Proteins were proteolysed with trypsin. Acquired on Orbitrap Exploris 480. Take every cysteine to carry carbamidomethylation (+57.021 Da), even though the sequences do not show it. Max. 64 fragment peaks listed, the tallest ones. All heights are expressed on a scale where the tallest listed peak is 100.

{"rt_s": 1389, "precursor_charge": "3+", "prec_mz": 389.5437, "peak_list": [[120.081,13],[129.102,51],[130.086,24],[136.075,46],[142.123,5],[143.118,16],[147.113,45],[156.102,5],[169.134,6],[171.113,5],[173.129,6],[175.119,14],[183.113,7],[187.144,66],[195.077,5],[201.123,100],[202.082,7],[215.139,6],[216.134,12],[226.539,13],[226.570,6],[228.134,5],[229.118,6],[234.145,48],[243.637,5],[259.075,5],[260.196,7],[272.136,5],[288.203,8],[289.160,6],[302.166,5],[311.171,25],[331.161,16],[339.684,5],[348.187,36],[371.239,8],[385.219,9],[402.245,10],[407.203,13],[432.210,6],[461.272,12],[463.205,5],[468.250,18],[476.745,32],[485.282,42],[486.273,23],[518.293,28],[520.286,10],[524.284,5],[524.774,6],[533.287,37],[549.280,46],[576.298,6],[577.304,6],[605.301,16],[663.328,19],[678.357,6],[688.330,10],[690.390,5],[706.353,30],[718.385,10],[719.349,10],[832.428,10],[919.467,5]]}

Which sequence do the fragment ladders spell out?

Taking the precursor at m/z 389.5437 with its charge of 3+, we get a neutral mass of 1165.609 Da.

Starting from water plus a proton (19.018), the y series reads from the C-terminus:
y1 147.113: +128.095 = K
y2 234.145: +87.032 = S
y3 348.187: +114.042 = N
y4 461.272: +113.085 = L/I
y5 518.293: +57.021 = G
From the last y ion to the whole peptide (MH+): 648.32 = a gap of unknown composition

b ions in order from the N-terminus, measured from a proton (1.007):
b2 215.139: +214.132 = perhaps L/I + T (order unknown)
b3 371.239: +156.100 = R
b(n) 706.353: +335.114 = a gap of unknown composition

Given the precursor mass, the b ion at 371.239 and the y ion at 518.293 break bonds that are 278.09 apart: perhaps D + Y, or F + M, or M + M(+15.99) (order unknown)

So far the sequence reads {214.132}R{278.09}GLNSK, with masses in place of the unread parts. L is written for L/I.

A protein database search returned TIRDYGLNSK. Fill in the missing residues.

TI weighs 214.132, for the gap of 214.132.
DY weighs 278.090, for the gap of 278.09.
Whole peptide: calculated 1165.609 Da, measured 1165.609.

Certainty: 0.99
Marked peaks: y1-H2O at 129.10 | y1-NH3 at 130.09 | immonium Y at 136.08 | int(GL-CO) at 143.12 | y1 at 147.11 | int(GL) at 171.11 | a2 at 187.14 | int(NS) at 202.08 | b2 at 215.14 | y2-H2O at 216.13 | int(LN) at 228.13 | y2 at 234.15 | b4^2+ at 243.64 | int(RD) at 272.14 | y3-NH3 at 331.16 | y3 at 348.19 | b3 at 371.24 | int(IRD) at 385.22 | y4 at 461.27 | y8^2+ at 476.75 | y5 at 518.29 | y9-H2O^2+ at 524.28 | y9-NH3^2+ at 524.77 | y9^2+ at 533.29 | a6 at 678.36 | b6 at 706.35